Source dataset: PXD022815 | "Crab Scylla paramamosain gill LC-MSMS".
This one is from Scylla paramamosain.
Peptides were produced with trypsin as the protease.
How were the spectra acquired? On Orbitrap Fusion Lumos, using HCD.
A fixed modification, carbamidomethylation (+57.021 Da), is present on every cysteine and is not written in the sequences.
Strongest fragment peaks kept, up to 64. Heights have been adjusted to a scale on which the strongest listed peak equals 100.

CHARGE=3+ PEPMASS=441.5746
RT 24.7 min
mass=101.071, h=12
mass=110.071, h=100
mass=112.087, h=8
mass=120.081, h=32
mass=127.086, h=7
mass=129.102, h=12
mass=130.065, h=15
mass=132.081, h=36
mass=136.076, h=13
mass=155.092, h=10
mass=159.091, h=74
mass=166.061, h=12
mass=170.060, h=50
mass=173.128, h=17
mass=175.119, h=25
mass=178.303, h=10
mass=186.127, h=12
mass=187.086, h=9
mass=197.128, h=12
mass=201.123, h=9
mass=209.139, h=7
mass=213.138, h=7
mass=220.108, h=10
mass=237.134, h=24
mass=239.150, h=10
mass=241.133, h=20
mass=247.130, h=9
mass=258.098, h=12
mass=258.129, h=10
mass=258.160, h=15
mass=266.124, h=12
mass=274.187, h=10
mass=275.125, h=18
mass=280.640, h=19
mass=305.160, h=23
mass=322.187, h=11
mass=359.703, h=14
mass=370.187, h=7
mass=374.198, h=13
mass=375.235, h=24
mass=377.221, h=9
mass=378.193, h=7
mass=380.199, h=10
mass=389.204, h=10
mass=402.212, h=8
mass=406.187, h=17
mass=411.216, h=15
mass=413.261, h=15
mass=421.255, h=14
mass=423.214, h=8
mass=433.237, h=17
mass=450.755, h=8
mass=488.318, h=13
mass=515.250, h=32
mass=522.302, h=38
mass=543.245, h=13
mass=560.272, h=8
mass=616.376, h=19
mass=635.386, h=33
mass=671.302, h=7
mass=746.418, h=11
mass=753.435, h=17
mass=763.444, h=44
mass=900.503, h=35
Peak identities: 175.119 is y1, 274.187 is y2, 375.235 is y3, 488.318 is y4, 616.376 is y5, 753.435 is y6, 377.221 is y6++, 423.214 is int. WVH, 560.272 is int. WVHH, 101.071 is imm. Q, 110.071 is imm. H, 112.087 is imm. R-NH3, 120.081 is imm. F, 159.091 is imm. W
Sequence: FWVHHQLTVR
ID confidence: very likely
Not ruled out: -
Modifications: none
Formula: C63H91N19O13
Monoisotopic mass: 1321.7044 Da
Matched intensity: 31%
Precursor neutral mass: 1321.702 Da
Stretches of unproven order: F1-H4